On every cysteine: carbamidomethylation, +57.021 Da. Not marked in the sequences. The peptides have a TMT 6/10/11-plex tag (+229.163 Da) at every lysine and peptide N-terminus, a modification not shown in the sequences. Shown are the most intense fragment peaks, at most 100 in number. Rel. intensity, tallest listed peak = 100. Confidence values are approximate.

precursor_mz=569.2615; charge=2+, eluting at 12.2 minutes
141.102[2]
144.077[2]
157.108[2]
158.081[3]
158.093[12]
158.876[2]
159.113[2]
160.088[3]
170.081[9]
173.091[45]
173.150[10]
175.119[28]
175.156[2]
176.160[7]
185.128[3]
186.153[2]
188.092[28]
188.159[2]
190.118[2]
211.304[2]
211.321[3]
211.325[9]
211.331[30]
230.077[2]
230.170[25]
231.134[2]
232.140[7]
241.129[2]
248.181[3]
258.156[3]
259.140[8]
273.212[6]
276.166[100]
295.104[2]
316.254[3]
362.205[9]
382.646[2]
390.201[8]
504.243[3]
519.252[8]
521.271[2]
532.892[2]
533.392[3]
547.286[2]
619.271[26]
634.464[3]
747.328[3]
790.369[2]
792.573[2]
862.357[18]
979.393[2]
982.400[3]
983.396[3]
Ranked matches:
1. CNDQDTR: 99%
PTMs: only the fixed ones
Formula: C40[13C]4H73N14[15N]O18S
Precursor error: +0.1 ppm
Share of listed intensity explained: 53%
Backbone bonds with an ion: 6 of 6
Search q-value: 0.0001
From protein: Fibronectin (Fn1, P11276)
Species: Mus musculus
Labelled peaks: y1-H2O = 157.108, y1-NH3 = 158.093, y1 = 175.119, ND internal = 230.077, cleaved tag = 230.170, y2-H2O = 258.156, y2-NH3 = 259.140, y2 = 276.166, a1 = 362.205, b1 = 390.201, b2 = 504.243, y4 = 519.252, b3 = 619.271, b4 = 747.328, b5 = 862.357

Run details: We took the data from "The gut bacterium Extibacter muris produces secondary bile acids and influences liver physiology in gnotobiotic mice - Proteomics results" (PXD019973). The sample derives from Mus musculus. Sample conditions: material: liver. The digesting enzyme was trypsin. Source instrument: Q Exactive HF.